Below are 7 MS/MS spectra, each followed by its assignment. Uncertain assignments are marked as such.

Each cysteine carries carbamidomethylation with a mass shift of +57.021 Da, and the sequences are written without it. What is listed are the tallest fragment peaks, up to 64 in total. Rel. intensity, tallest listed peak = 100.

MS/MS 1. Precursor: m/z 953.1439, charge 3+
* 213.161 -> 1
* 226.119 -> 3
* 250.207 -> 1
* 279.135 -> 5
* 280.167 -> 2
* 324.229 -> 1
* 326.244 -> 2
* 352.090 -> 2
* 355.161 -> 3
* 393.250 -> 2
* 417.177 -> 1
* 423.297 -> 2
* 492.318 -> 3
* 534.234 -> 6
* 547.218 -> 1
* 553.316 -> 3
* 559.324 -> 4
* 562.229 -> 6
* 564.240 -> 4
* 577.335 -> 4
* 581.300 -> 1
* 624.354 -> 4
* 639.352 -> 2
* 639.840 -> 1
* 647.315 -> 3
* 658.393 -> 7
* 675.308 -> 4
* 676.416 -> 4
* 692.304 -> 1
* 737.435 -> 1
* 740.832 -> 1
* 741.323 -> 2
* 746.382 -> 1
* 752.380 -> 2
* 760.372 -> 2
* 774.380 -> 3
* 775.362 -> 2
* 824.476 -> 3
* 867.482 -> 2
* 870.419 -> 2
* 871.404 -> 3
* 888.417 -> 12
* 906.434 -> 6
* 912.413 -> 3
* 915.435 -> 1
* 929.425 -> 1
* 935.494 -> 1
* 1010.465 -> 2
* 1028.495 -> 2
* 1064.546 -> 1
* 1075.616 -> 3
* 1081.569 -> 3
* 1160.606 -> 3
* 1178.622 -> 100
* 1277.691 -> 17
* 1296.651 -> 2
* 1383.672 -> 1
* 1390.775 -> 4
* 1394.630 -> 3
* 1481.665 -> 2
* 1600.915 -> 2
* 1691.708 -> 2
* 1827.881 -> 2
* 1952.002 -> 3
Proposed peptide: SSQNFQTLPSS[+79.9663]PLLVPQESLASSEVK[+4.0251] [leaning, 75%]; else SSQNFQTLPS[+79.9663]SPLLVPQESLASSEVK[+4.0251] [doubtful, 20%]
Protein's organism: Homo sapiens
Observed mass: 2856.410 Da
Peak identities under the best match: 213.161 (internal LV) | 226.119 (internal PQ) | 250.207 (y2) | 324.229 (internal PLL) | 326.244 (internal LLV) | 352.090 (internal PSS[+79.9663]) | 355.161 (internal PQE) | 417.177 (b4) | 423.297 (internal PLLV) | 547.218 (b5-NH3) | 553.316 (y5) | 562.229 (internal PSS[+79.9663]PL) | 564.240 (b5) | 581.300 (y11-NH3^2+) | 624.354 (y6) | 639.352 (y12^2+) | 692.304 (b6) | 737.435 (y7) | 824.476 (y8) | 888.417 (b8-H2O) | 906.434 (b8) | 935.494 (y9-H2O) | 1064.546 (y10-NH3) | 1081.569 (y10) | 1160.606 (y11-H2O) | 1178.622 (y11) | 1277.691 (y12) | 1390.775 (y13) | 1600.915 (y15) | 1952.002 (y18)

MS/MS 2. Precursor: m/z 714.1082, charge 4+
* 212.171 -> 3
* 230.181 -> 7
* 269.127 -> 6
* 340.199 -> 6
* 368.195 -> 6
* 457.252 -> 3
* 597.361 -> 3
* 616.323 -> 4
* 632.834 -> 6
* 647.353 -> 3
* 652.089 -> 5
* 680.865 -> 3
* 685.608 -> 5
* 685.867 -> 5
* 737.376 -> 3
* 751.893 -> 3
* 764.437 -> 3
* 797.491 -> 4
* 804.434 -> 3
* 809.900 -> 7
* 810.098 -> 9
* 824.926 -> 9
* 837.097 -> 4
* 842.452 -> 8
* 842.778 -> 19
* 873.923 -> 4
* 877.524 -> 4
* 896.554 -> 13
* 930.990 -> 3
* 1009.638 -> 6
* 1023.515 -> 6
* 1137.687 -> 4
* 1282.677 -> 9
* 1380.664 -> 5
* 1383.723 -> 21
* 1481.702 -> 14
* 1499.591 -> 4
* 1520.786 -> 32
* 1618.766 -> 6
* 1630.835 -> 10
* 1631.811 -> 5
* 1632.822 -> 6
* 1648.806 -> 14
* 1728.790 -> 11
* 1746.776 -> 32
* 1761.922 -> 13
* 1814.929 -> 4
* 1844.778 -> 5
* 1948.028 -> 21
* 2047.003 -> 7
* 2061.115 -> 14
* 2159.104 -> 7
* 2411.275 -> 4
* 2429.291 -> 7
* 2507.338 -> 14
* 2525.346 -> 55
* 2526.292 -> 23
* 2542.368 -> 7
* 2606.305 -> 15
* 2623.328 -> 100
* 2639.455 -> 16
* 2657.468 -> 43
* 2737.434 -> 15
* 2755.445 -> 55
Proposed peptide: K[+4.0251]PPGNVISVIQHTNS[+79.9663]LSR[+6.0201]PNS[+79.9663]FER[+6.0201] [doubtful, 35%]; else K[+4.0251]PPGNVISVIQHTNSLS[+79.9663]R[+6.0201]PNS[+79.9663]FER[+6.0201] [doubtful, 30%]; else K[+4.0251]PPGNVISVIQHT[+79.9663]NSLSR[+6.0201]PNS[+79.9663]FER[+6.0201] [doubtful, 15%]; else K[+4.0251]PPGNVISVIQHTNS[+79.9663]LS[+79.9663]R[+6.0201]PNSFER[+6.0201] [doubtful, 5%]
Protein's organism: Homo sapiens
Observed mass: 2852.404 Da
Peak identities under the best match: 212.171 (b2-H2O) | 230.181 (b2) | 269.127 (internal PGN) | 368.195 (internal PGNV) | 457.252 (y3) | 597.361 (b6) | 737.376 (y6-H3PO4) | 797.491 (b8) | 873.923 (y14-H3PO4^2+) | 896.554 (b9) | 1009.638 (b10) | 1023.515 (y17-H3PO4^2+) | 1137.687 (b11) | 1380.664 (y11-H3PO4) | 1481.702 (y12-H3PO4) | 1618.766 (y13-H3PO4) | 1746.776 (y14-H3PO4) | 1844.778 (y14) | 2159.104 (y18-H3PO4) | 2526.292 (y22-H3PO4) | 2623.328 (y23-H3PO4)

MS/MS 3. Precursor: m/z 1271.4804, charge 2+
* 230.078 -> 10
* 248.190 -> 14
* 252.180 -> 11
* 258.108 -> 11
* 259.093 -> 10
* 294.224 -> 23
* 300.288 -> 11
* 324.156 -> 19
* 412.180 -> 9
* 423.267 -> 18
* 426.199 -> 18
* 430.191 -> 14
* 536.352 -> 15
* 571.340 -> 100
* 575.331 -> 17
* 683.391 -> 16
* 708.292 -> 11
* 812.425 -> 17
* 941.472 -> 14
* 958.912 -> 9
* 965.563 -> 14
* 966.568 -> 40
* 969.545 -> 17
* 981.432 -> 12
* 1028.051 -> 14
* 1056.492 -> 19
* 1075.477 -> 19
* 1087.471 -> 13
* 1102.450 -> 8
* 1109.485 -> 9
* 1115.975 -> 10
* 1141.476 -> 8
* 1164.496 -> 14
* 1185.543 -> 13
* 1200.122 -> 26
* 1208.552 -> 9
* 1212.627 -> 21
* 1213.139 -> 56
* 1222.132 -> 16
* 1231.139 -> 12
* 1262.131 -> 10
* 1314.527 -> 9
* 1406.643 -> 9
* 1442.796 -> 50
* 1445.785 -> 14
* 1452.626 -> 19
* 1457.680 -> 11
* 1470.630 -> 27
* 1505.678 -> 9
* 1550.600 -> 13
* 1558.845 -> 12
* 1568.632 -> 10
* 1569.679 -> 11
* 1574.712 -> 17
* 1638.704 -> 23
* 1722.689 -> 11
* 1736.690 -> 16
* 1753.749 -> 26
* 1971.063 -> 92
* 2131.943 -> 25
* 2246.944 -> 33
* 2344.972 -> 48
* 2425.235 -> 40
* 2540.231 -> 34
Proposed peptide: TAAGEYDS[+79.9663]VSES[+79.9663]EDEEM[+15.9949]LEIR[+6.0201] [leaning, 65%]; else TAAGEYDS[+79.9663]VS[+79.9663]ESEDEEM[+15.9949]LEIR[+6.0201] [doubtful, 15%]; else TAAGEYDSVS[+79.9663]ES[+79.9663]EDEEM[+15.9949]LEIR[+6.0201] [doubtful, 15%]
Protein's organism: Homo sapiens
Observed mass: 2540.946 Da
Peak identities under the best match: 294.224 (y2) | 412.180 (b5-H2O) | 423.267 (y3) | 430.191 (b5) | 536.352 (y4) | 683.391 (y5) | 708.292 (b7) | 812.425 (y6) | 941.472 (y7) | 1056.492 (y8) | 1185.543 (y9) | 1470.630 (y12-H3PO4) | 1550.600 (y12-H2O) | 1568.632 (y12) | 1569.679 (y13-H3PO4) | 1736.690 (y14-H3PO4)

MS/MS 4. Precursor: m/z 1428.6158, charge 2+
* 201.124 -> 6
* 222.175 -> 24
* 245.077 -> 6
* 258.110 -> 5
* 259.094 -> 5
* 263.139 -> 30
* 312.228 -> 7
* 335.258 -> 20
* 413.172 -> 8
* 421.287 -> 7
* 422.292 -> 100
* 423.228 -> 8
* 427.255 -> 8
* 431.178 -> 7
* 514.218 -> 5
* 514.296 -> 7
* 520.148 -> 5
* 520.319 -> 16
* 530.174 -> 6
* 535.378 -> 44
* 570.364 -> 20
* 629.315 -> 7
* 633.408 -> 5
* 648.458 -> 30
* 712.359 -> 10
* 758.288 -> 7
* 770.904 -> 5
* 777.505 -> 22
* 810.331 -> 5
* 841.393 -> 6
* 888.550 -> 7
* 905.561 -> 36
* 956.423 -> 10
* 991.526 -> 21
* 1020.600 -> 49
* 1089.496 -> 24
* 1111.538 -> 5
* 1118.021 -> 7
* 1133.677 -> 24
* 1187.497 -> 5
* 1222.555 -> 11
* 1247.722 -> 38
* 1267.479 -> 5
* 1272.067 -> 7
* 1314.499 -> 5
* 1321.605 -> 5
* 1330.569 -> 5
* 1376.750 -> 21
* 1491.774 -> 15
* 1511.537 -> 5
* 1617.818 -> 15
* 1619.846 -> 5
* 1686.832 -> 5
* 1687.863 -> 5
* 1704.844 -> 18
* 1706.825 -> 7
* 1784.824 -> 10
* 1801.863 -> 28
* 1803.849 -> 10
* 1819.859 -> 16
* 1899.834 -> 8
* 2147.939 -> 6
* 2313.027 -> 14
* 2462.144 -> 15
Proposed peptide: VVIDSDT[+79.9663]EDSGS[+79.9663]DENLDQELLSLAK[+4.0251] [leaning, 70%]; else VVIDSDT[+79.9663]EDS[+79.9663]GSDENLDQELLSLAK[+4.0251] [doubtful, 20%]
Protein's organism: Homo sapiens
Observed mass: 2855.217 Da
Peak identities under the best match: 201.124 (internal LS) | 222.175 (y2) | 245.077 (internal ED) | 258.110 (internal QE) | 312.228 (b3) | 335.258 (y3) | 422.292 (y4) | 427.255 (b4) | 431.178 (internal IDSD) | 514.296 (b5) | 535.378 (y5) | 629.315 (b6) | 648.458 (y6) | 712.359 (b7-H3PO4) | 777.505 (y7) | 810.331 (b7) | 841.393 (b8-H3PO4) | 888.550 (y8-NH3) | 905.561 (y8) | 956.423 (b9-H3PO4) | 1020.600 (y9) | 1133.677 (y10) | 1247.722 (y11) | 1267.479 (b12-H3PO4) | 1376.750 (y12) | 1491.774 (y13) | 1511.537 (b14-H3PO4) | 1617.818 (y15-H3PO4) | 1704.844 (y16-H3PO4) | 1784.824 (y16-H2O) | 1819.859 (y17-H3PO4) | 1899.834 (y17-H2O)

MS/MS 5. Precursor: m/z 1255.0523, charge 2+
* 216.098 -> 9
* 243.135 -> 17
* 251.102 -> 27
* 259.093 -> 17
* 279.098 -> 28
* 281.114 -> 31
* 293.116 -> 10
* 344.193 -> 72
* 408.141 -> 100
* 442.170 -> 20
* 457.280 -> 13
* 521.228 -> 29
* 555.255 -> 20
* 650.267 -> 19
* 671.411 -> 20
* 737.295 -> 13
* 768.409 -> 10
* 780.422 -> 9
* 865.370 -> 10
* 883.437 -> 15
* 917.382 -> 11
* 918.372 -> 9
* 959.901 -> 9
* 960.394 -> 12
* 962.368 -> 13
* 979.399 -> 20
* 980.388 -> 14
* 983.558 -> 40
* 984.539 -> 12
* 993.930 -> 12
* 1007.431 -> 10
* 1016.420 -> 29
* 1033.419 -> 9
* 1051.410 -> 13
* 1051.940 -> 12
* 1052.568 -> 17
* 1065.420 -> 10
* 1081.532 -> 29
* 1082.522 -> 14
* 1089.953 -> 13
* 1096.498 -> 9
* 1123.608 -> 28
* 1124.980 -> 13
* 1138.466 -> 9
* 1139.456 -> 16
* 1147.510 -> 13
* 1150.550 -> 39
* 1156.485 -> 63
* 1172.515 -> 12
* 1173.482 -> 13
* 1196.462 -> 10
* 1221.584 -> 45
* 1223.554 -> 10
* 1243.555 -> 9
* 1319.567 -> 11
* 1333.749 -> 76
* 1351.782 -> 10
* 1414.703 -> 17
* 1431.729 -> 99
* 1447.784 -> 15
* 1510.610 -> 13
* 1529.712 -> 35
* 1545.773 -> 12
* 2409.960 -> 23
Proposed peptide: DYEIESQNPLAS[+79.9663]PTNTLLGS[+79.9663]AK picked at isotope +1 [confident, 99%]
Protein's organism: Homo sapiens
Observed mass: 2508.090 Da (M+1 peak)
Residues whose order the peaks leave open: D1-Y2, P9-L10, A11-S12, P13-T14, N15-L17, G19-K22
Peak identities: 216.098 (internal SQ) | 243.135 (internal EI) | 251.102 (a2) | 279.098 (b2) | 293.116 (internal YE) | 344.193 (y4-H3PO4) | 408.141 (b3) | 442.170 (y4) | 457.280 (y5-H3PO4) | 521.228 (b4) | 555.255 (y5) | 650.267 (b5) | 671.411 (y7-H3PO4) | 737.295 (b6) | 865.370 (b7) | 883.437 (y8) | 962.368 (b8-NH3) | 979.399 (b8) | 983.558 (y10-H3PO4) | 1081.532 (y10) | 1150.550 (y11-H3PO4) | 1172.515 (b10-NH3) | 1221.584 (y12-H3PO4) | 1243.555 (b11-NH3) | 1319.567 (y12) | 1431.729 (y14-H3PO4) | 1529.712 (y14) | 1545.773 (y15-H3PO4)

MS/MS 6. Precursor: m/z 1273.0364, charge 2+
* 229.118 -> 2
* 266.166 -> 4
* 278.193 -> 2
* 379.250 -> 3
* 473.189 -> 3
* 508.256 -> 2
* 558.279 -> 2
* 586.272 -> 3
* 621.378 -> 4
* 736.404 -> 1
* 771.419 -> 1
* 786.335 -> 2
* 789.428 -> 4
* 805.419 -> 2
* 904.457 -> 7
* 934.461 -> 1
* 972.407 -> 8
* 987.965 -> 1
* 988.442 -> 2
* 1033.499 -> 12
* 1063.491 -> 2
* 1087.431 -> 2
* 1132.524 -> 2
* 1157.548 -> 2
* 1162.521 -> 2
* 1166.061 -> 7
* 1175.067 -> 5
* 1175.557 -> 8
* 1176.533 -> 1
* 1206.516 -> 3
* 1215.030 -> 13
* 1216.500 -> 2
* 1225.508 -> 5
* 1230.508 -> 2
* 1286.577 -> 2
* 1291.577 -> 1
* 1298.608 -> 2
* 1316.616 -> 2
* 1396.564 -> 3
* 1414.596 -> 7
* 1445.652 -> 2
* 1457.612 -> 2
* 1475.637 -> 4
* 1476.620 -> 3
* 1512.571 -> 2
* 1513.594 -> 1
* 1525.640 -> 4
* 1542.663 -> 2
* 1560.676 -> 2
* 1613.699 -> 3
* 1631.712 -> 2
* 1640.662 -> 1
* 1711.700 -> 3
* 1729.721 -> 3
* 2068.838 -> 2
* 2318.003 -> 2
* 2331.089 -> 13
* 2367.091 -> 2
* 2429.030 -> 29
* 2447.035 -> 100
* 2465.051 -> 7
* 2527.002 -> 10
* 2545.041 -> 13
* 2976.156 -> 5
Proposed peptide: VEEDLK[+4.0251]ADEPSS[+79.9663]EES[+79.9663]DLEIDK[+4.0251] [leaning, 80%]; else VEEDLK[+4.0251]ADEPS[+79.9663]SEES[+79.9663]DLEIDK[+4.0251] [doubtful, 15%]
Observed mass: 2544.058 Da
Peak identities under the best match: 229.118 (b2) | 266.166 (y2) | 379.250 (y3) | 473.189 (b4) | 558.279 (a5) | 586.272 (b5) | 621.378 (y5) | 736.404 (y6) | 771.419 (b7-H2O) | 789.428 (b7) | 805.419 (y7-H3PO4) | 904.457 (b8) | 934.461 (y8-H3PO4) | 987.965 (y17-H3PO4^2+) | 1033.499 (b9) | 1230.508 (y10-H3PO4) | 1414.596 (y12-H3PO4) | 1512.571 (y12) | 1711.700 (b15-H3PO4) | 2068.838 (b18-H3PO4)

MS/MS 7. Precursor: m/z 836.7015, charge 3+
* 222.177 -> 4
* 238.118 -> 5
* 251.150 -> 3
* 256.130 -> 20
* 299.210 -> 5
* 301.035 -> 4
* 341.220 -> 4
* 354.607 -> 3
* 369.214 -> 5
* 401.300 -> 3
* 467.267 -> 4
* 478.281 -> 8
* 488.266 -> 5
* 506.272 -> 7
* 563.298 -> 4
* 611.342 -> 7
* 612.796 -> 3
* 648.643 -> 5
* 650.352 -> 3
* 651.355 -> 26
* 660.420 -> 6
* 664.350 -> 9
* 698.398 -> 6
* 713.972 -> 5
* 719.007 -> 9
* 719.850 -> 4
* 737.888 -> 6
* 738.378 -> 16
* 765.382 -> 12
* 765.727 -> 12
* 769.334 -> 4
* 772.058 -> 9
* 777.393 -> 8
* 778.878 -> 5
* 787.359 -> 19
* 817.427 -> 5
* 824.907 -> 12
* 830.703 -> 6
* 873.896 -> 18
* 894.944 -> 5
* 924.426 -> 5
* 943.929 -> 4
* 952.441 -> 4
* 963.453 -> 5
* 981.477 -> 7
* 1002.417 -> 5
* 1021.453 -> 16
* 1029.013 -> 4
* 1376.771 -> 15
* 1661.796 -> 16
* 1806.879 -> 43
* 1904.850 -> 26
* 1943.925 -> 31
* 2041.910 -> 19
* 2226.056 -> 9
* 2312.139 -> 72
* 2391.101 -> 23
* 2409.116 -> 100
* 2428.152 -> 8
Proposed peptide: SPALHGTPTAGCGS[+79.9663]R[+6.0201]GPS[+79.9663]PSASQR[+6.0201] [tentative, 50%]; else SPALHGTPT[+79.9663]AGCGSR[+6.0201]GPS[+79.9663]PSASQR[+6.0201] [doubtful, 35%]
Protein's organism: Homo sapiens
Observed mass: 2507.083 Da
Peak identities under the best match: 238.118 (b3-H2O) | 256.130 (b3) | 341.220 (a4) | 369.214 (b4) | 467.267 (y4) | 478.281 (a5) | 488.266 (b5-H2O) | 506.272 (b5) | 563.298 (b6) | 651.355 (y6) | 664.350 (b7) | 719.850 (b15-H3PO4^2+) | 817.427 (y8-H3PO4) | 830.703 (prec-H2O^3+) | 873.896 (y17-H3PO4^2+) | 924.426 (y18-H3PO4^2+) | 1021.453 (y20-H3PO4^2+) | 1904.850 (y19-H3PO4) | 2041.910 (y20-H3PO4)

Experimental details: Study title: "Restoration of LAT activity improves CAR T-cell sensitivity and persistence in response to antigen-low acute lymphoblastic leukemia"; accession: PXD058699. Sample from Homo sapiens. The digesting enzyme was trypsin. Acquisition was done on Q Exactive HF-X. Charge deconvolution was applied to those fragments whose charge was readable.